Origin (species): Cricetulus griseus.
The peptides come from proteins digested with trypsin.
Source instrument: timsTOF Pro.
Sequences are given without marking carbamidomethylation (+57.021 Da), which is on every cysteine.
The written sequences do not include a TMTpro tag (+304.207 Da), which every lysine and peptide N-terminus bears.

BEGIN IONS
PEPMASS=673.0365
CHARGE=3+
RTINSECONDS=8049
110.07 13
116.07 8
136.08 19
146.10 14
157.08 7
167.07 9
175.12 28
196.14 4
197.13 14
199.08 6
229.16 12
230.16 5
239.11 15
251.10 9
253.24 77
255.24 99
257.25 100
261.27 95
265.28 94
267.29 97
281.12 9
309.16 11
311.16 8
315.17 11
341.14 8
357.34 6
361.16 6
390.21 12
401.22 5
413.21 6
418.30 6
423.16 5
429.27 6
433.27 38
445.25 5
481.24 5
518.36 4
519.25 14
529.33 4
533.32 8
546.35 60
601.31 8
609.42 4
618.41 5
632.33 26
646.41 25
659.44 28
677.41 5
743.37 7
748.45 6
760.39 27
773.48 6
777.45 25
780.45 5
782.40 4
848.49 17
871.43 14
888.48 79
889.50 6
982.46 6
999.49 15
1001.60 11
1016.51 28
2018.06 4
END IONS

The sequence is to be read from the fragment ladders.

The precursor sits at m/z 673.0365 with charge 3+, so the neutral mass is 2016.088 Da.

Stepping through the y ions from the C-terminus, beginning from water plus a proton (19.018):
y1 175.12: +156.10 = R
y3 390.21: +215.09 = tentatively N + T, or Q + S, order unknown
y4 519.25: +129.04 = E
y5 632.33: +113.08 = L/I
y6 760.39: +128.06 = Q
y8 1016.51: +256.12 = a mass that would fit Q + Q
Whole peptide (MH+) minus the last y ion: 1000.58 = a gap that this step does not resolve

Reading the b ions from the N-terminus, with a proton (1.007) as the start:
b1 433.27: +432.26 = Q with the terminal +304.21
b2 546.35: +113.08 = L/I
b3 659.44: +113.09 = L/I
b4 773.48: +114.04 = N
b6 1001.60: +228.12 = tentatively D + L/I, or E + V, order unknown

So far the sequence reads QLLN[gap 228.12][gap 256.12]QLE[gap 215.09]R, with masses in place of the unread parts. Mass does not tell L from I, so L stands for either.

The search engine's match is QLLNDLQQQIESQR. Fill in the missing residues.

228.12: DL, 228.111 by calculation
256.12: QQ, 256.117 by calculation
215.09: SQ, 215.091 by calculation
The peptide's calculated mass is 2016.092 Da.

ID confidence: 99%
Labelled peaks: 175.12 y1 +R, 390.21 y3 +SQ, 519.25 y4 +E, 632.33 y5 +I, 760.39 y6 +Q, 1016.51 y8 +QQ, 433.27 b1 +Q, 546.35 b2 +L, 659.44 b3 +L, 773.48 b4 +N, 1001.60 b6 +DL, 743.37 y6-NH3, 871.43 y7-NH3, 999.49 y8-NH3, 529.33 b2-NH3, 518.36 a2